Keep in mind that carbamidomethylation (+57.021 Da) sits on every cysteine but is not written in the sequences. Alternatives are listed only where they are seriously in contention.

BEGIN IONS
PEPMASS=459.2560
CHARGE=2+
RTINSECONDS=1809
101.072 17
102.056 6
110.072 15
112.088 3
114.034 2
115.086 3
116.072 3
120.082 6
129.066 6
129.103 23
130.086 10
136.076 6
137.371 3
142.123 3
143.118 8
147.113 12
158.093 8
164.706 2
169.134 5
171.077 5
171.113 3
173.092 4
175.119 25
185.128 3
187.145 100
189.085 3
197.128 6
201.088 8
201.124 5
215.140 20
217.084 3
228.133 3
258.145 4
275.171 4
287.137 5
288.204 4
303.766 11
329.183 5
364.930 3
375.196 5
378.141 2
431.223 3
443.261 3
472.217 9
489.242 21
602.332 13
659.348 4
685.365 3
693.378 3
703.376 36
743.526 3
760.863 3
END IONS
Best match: TLTINAER
Assignment confidence: 0.98
Other contenders: none close
PTMs: none | Molecular formula: C38H68N12O14 | Cleavages seen: 5 of 7 | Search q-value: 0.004
Interpreted peaks:
102.056,imm(E)
112.088,imm(R-NH3)
158.093,y1-NH3
173.092,internal-AE-CO
175.119,y1
187.145,a2
197.128,b2-H2O
201.088,internal-AE
215.140,b2
228.133,internal-IN
287.137,y2-NH3
329.183,internal-TIN
375.196,y3
472.217,y4-NH3
489.242,y4
602.332,y5
685.365,y6-H2O
703.376,y6

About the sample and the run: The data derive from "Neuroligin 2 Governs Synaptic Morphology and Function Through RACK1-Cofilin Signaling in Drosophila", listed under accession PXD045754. Sampled organism(s): Drosophila melanogaster. Recorded for this sample: extract: affinity pull-down. Enzyme used for proteolysis: trypsin. The measurements used Q Exactive as the mass spectrometer and HCD for fragmentation.